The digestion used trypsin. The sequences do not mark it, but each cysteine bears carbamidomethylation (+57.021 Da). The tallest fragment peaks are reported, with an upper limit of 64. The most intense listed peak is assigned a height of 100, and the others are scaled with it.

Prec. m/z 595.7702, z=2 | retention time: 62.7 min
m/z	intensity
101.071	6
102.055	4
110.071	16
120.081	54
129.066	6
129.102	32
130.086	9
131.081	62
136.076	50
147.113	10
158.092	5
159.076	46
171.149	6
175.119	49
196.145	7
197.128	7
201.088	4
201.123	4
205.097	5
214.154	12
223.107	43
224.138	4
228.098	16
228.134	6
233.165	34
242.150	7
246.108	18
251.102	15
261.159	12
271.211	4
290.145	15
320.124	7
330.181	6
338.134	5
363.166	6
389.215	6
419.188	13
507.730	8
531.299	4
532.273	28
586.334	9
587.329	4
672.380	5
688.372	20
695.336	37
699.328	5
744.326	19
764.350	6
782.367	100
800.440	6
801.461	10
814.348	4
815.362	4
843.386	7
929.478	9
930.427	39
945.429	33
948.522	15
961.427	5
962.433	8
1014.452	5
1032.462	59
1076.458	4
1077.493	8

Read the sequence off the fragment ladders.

For the precursor at m/z 595.7702 in charge state 2+, the neutral mass is 1189.526 Da.

Start at 19.018 (water plus a proton) and follow the y series from the C-terminus:
y1 175.119: +156.101 = R
y2 290.145: +115.026 = D
y3 419.188: +129.043 = E
y4 532.273: +113.085 = L/I
y5 695.336: +163.063 = Y
y6 782.367: +87.031 = S
y7 945.429: +163.062 = Y
y8 1032.462: +87.033 = S
Remainder from the last y ion to MH+: 158.07 = a gap that could be A + S, or G + T

The b-ion series, read from the N-terminus, with a start of 1.007 (one proton):
b2 159.076: +158.069 = a gap that could be A + S, or G + T
b3 246.108: +87.032 = S

That gives [gap 158.069]SYSYLEDR; these steps do not settle the rest. Mass does not tell L from I, so L stands for either.

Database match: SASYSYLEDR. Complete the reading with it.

SA weighs 158.069, for the gap of 158.069.
Calculated mass 1189.525 Da; observed 1189.526 Da.

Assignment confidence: very strong, 99%
Annotated peaks: 102.055 immonium E, 131.081 a2+, 136.076 immonium Y, 158.092 y1-NH3+, 159.076 b2+, 175.119 y1+, 223.107 internal SY-CO, 228.098 b3-H2O+, 246.108 b3+, 251.102 internal SY, 290.145 y2+, 320.124 internal SYS-H2O, 338.134 internal SYS, 419.188 y3+, 507.730 y8-H2O++, 532.273 y4+, 695.336 y5+, 764.350 y6-H2O+, 782.367 y6+, 945.429 y7+, 1014.452 y8-H2O+, 1032.462 y8+